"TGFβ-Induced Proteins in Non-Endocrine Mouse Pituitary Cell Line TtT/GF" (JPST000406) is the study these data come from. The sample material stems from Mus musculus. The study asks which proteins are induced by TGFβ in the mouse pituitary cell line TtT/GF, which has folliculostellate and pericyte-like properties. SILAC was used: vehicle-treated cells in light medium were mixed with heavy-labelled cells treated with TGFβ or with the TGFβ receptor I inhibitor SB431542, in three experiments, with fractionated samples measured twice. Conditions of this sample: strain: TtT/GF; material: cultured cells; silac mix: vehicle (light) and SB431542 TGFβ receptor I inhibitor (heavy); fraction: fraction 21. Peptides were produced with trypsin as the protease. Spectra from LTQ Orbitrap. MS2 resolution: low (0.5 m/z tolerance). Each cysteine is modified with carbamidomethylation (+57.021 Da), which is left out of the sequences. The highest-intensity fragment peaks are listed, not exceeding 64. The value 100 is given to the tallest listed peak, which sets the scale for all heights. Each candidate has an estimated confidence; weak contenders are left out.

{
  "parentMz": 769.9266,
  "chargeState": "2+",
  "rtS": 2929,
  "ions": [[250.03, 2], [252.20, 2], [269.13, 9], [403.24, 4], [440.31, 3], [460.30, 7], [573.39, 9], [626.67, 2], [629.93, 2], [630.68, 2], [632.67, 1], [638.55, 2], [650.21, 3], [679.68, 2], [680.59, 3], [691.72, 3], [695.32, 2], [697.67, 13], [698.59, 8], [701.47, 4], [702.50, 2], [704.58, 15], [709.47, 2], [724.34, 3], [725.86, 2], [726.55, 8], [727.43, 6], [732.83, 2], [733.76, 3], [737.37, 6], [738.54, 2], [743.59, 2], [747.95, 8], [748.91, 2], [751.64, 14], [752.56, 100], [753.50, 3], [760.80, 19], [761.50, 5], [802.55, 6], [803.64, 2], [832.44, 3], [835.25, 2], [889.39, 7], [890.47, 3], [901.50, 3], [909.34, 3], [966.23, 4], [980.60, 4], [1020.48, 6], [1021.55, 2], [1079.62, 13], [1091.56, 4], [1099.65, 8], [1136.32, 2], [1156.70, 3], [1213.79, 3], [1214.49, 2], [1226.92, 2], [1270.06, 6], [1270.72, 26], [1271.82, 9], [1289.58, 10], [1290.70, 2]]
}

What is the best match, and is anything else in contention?
MHGGGPTVTAGLPLPK(+6.02)
Confidence: 0.99

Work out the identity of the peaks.
250.03 (y2); 460.30 (y4); 573.39 (y5); 701.47 (y7); 802.55 (y8); 901.50 (y9); 1099.65 (y11); 1156.70 (y12); 1213.79 (y13); 1270.72 (y14); 704.58 (y15++); 269.13 (b2); 737.37 (b8); 909.34 (b10); 1079.62 (b12); 1289.58 (b14); 760.80 (precursor-H2O++); 702.50 (y7 iso1); 738.54 (b8 iso1); 803.64 (y8 iso1); 1271.82 (y14 iso1); 1290.70 (b14 iso1)

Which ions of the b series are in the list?
b2, b8, b10, b12 and b14.